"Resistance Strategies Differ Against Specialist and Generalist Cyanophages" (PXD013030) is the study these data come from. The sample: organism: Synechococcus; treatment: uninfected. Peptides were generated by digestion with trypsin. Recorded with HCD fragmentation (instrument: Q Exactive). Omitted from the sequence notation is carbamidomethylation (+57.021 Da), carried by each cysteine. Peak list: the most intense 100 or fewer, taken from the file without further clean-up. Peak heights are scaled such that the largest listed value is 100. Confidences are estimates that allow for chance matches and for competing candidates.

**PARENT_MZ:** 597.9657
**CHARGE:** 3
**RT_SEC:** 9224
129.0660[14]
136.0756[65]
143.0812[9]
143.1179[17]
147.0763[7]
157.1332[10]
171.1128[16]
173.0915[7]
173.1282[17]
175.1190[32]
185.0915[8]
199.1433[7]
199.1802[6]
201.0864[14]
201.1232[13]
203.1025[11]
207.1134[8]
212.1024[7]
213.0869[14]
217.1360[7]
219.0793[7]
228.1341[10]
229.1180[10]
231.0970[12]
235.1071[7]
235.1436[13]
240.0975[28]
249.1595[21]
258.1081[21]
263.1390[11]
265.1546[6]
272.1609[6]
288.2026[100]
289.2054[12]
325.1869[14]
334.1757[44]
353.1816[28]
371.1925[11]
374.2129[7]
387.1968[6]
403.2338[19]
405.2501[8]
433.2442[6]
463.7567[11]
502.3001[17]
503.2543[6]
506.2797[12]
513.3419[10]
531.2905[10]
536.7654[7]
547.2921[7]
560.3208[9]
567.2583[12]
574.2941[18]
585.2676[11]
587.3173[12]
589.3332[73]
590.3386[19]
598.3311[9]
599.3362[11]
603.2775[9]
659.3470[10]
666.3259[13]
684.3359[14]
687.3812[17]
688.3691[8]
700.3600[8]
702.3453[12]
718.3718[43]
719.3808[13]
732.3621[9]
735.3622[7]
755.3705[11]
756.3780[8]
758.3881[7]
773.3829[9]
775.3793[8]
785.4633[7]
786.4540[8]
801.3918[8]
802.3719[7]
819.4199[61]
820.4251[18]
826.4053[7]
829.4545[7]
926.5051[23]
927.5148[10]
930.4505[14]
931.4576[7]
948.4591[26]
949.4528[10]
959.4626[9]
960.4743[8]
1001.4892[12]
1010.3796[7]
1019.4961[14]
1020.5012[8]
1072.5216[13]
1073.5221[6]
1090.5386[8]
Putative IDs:
1. EQIMTVAAETESVDIR [0.99]
Modifications: none
Chemical formula: C74H126N20O29S
Monoisotopic mass: 1790.8720 Da
Intensity explained: 58%
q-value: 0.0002
Measured neutral mass: 1790.875 Da
Order not fixed by the main ion series: E1-Q2, M4-T5
Labelled peaks:
143.0812: internal AA
143.1179: internal VA-CO
171.1128: internal VA
173.0915: internal AE-CO
173.1282: internal TV-CO
175.1190: y1
201.0864: internal AE
201.1232: internal TV
203.1025: internal ET-CO
213.0869: internal ET-H2O
229.1180: internal DI
231.0970: internal ET
240.0975: b2-H2O
258.1081: b2
272.1609: internal TVA
288.2026: y2
289.2054: y2 isotope
353.1816: b3-H2O
371.1925: b3
403.2338: y3
502.3001: y4
536.7654: y10-H2O 2+
585.2676: b5-H2O
589.3332: y5
590.3386: y5 isotope
603.2775: b5
684.3359: b6-H2O
700.3600: y6-H2O
702.3453: b6
718.3718: y6
719.3808: y6 isotope
755.3705: b7-H2O
756.3780: b7-H2O isotope
773.3829: b7
819.4199: y7
820.4251: y7 isotope
826.4053: b8-H2O
930.4505: y8-H2O
931.4576: y8-H2O isotope
948.4591: y8
1001.4892: y9-H2O
1019.4961: y9
1020.5012: y9 isotope
1072.5216: y10-H2O
1073.5221: y10-H2O isotope
1090.5386: y10